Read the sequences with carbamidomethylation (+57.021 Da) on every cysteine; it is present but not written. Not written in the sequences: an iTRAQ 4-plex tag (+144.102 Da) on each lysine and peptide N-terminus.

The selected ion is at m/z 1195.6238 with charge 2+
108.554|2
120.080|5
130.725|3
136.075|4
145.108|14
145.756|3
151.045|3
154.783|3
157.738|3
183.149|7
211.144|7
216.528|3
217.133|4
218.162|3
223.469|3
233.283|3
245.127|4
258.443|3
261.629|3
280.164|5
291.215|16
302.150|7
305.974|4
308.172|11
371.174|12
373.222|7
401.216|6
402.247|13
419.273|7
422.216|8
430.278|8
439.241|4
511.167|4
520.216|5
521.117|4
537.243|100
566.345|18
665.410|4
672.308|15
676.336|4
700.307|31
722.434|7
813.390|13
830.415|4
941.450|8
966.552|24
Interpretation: YNDYIQPICLPFGVFQK
Confidence: firm, 99%
PTMs: only the fixed ones; Chemical formula: C108[13C]6H168N24[15N]2O28S; Monoisotopic mass: 2389.2384 Da; Species: Mus musculus; Observed mass: 2389.233 Da; Residues the ladder does not order: P7-L10, P11-F12
Labelled peaks: 291.215 -> y1; 419.273 -> y2; 566.345 -> y3; 665.410 -> y4; 722.434 -> y5; 966.552 -> y7; 308.172 -> b1; 422.216 -> b2; 537.243 -> b3; 700.307 -> b4; 813.390 -> b5; 941.450 -> b6; 402.247 -> y2-NH3; 520.216 -> b3-NH3; 672.308 -> a4; 183.149 -> internal PI-CO; 211.144 -> internal PI; 217.133 -> internal PF-CO; 245.127 -> internal PF; 302.150 -> internal PFG; 371.174 -> internal PIC; 401.216 -> internal PFGV; 120.080 -> imm F; 136.075 -> imm Y; 145.108 -> whole tag

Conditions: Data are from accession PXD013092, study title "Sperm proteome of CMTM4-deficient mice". Origin (species): Mus musculus. Conditions of this sample: material: sperm; itraq mix: Cmtm4 knockout and wild type. Proteolysis: trypsin. Measured on Q Exactive.